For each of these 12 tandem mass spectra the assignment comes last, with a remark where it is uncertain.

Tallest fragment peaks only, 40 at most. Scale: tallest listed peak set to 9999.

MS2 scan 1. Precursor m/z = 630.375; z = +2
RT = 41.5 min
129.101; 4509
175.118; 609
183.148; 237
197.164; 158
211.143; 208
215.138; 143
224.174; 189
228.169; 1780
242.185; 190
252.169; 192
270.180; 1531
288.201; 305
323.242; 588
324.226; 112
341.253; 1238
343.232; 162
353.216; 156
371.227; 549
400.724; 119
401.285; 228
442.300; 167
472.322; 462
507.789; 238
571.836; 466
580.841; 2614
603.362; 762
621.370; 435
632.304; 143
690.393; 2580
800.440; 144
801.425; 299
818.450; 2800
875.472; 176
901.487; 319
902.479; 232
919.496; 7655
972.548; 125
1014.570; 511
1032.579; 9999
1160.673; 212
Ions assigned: -
Candidate: unidentified
Measured neutral mass: 1258.735 Da

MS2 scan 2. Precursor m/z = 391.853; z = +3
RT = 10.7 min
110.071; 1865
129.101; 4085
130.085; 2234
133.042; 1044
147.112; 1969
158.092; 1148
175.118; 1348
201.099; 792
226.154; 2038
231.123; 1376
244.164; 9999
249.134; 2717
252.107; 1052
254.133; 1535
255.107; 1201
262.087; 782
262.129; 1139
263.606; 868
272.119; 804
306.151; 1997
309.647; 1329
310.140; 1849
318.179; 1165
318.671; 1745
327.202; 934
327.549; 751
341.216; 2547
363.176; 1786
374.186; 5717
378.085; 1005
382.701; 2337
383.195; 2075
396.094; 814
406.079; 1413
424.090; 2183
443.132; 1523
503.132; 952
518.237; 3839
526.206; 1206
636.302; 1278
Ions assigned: -
Candidate: none found
Measured neutral mass: 1172.537 Da

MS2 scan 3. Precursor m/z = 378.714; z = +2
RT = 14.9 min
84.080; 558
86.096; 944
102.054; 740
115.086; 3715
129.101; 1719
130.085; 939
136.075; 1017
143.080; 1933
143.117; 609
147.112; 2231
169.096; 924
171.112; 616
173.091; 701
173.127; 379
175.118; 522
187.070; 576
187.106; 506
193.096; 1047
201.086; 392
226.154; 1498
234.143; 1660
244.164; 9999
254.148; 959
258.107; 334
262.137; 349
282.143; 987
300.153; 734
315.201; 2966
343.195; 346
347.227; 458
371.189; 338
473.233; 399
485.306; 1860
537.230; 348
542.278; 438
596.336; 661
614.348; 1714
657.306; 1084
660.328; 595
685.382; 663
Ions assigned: 84.080 [imm(K-NH3)], 86.096 [imm(L/I)], 102.054 [imm(E)], 115.086 [a2], 129.101 [y1-H2O], 130.085 [y1-NH3], 143.080 [b2], 143.117 [internal-GI-CO], 147.112 [y1], 169.096 [internal-AP], 171.112 [internal-GI], 173.091 [internal-AE-CO], 187.070 [internal-EG], 201.086 [internal-AE], 226.154 [y2-H2O], 244.164 [y2], 258.107 [internal-AEG], 282.143 [internal-EGI-H2O], 300.153 [internal-EGI], 315.201 [y3], 343.195 [y7++], 371.189 [internal-AEGI], 485.306 [y5], 596.336 [y6-H2O], 614.348 [y6], 685.382 [y7]
Candidate: AAEGIAPK (90%)
Measured neutral mass: 755.413 Da; Order not shown by the fragments: G4-I5

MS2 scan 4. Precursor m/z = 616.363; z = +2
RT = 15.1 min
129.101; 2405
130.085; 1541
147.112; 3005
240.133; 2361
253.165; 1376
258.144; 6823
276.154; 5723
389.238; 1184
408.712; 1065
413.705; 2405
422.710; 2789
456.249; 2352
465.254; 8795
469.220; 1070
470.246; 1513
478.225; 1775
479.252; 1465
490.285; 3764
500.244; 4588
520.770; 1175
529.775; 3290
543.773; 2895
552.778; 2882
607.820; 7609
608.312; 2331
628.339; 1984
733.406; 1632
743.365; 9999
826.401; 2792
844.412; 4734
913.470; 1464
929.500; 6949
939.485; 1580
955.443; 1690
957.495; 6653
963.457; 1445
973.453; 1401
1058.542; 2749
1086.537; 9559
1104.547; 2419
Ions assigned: -
Candidate: unassigned
Measured neutral mass: 1230.711 Da

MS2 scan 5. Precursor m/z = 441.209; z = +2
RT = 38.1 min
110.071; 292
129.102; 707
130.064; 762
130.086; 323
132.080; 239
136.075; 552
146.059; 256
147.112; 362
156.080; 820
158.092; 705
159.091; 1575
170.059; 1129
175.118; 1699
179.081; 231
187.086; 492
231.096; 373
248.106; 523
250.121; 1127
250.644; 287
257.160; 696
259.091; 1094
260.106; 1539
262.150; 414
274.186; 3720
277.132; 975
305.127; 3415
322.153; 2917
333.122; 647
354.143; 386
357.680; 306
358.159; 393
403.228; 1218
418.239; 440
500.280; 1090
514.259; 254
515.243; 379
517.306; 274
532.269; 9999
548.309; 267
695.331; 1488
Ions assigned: -
Candidate: no peptide assigned
Measured neutral mass: 880.403 Da

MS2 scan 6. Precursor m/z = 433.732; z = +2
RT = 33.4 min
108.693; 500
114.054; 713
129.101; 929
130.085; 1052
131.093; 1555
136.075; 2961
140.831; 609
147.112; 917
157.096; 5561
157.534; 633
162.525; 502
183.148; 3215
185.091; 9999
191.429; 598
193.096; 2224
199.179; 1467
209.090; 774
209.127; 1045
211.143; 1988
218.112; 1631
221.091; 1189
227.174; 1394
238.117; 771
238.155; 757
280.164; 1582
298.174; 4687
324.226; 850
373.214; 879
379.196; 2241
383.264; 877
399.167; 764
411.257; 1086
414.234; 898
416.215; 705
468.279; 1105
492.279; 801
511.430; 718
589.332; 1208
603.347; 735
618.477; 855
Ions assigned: -
Candidate: unidentified
Measured neutral mass: 865.449 Da

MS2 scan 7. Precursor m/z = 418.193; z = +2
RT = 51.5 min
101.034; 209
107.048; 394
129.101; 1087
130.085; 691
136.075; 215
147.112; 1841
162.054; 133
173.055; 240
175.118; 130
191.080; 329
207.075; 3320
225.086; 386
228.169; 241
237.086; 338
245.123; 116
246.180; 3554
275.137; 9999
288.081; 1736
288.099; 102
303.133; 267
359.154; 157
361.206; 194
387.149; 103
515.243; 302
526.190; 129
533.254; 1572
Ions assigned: -
Candidate: no peptide assigned
Measured neutral mass: 834.371 Da

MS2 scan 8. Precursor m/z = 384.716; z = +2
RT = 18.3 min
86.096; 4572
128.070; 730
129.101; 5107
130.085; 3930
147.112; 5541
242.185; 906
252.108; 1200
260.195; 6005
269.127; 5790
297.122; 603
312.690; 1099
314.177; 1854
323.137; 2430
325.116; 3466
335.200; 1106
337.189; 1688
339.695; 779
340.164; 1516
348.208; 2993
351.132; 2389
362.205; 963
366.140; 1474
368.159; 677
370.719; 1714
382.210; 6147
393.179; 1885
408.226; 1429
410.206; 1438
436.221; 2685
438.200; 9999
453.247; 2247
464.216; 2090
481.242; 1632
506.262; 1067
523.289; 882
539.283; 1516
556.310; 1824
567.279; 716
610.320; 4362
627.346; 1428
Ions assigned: -
Candidate: no reliable match
Measured neutral mass: 767.417 Da

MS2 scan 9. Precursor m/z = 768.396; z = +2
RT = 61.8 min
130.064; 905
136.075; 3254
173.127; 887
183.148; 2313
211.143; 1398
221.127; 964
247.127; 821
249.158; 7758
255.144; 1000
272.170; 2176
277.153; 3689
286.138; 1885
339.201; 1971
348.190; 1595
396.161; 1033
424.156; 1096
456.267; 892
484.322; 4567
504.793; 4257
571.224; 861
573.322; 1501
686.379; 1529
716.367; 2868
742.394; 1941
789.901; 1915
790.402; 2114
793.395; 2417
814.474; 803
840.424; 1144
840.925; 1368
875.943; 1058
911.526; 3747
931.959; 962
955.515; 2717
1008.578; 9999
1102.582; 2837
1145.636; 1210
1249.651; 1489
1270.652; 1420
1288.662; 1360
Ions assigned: -
Candidate: unidentified
Measured neutral mass: 1534.777 Da

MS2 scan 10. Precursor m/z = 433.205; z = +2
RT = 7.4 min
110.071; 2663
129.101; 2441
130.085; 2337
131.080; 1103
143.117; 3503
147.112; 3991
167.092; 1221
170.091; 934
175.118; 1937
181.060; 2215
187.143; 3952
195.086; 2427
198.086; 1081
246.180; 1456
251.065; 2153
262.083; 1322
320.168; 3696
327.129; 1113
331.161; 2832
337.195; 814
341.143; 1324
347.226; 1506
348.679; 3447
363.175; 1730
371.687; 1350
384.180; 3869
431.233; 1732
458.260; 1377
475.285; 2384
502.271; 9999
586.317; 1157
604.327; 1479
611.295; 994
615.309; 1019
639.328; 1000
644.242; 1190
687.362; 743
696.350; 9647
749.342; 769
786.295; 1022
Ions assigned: 129.101 [y1-H2O], 130.085 [y1-NH3], 147.112 [y1], 198.086 [b2-CH4SO], 246.180 [y2], 262.083 [b2], 327.129 [b3-CH4SO], 347.226 [y3], 458.260 [y4-NH3], 475.285 [y4], 586.317 [y5-H2O], 604.327 [y5], 687.362 [y6-CH4SO]
Candidate: NM[Oxidation]EQTVK (95%)
Measured neutral mass: 864.395 Da; Order not shown by the fragments: N1-M2

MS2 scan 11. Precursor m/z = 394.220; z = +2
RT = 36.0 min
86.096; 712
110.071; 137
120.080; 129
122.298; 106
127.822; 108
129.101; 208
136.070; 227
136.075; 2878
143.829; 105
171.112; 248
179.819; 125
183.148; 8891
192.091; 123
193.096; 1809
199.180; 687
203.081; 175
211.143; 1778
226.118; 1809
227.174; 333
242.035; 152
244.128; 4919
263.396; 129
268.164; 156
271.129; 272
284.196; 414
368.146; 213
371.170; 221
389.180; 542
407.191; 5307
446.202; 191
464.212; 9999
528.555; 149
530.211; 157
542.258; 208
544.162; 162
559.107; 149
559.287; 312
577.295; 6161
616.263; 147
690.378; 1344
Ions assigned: -
Candidate: unknown
Measured neutral mass: 786.425 Da

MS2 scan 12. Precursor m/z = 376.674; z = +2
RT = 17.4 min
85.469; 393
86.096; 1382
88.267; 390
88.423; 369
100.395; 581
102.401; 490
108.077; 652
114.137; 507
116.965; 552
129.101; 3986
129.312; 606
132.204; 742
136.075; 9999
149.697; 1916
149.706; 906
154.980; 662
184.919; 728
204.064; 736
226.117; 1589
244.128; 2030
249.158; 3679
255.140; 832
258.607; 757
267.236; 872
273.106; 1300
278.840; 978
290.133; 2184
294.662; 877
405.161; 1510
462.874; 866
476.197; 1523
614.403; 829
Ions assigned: -
Candidate: no reliable match
Measured neutral mass: 751.333 Da

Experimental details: Organism(s): Mus musculus. GST-Rac1-G15A pull-down on glutathione beads from fMLP-treated neutrophils; short SDS-PAGE, in-gel trypsin digestion, high-pH reversed-phase fractionation into four fractions (Oasis HLB tips); nanoLC-MS/MS on Orbitrap with FAIMS-Pro. Sample details: material: neutrophils; treatment: fMLP; bait GST-Rac1-G15A; extract: GST-Rac1-G15A pull-down, high-pH reversed-phase fractions. Proteins were cut into peptides with trypsin. These are HCD spectra acquired on Orbitrap Fusion Lumos.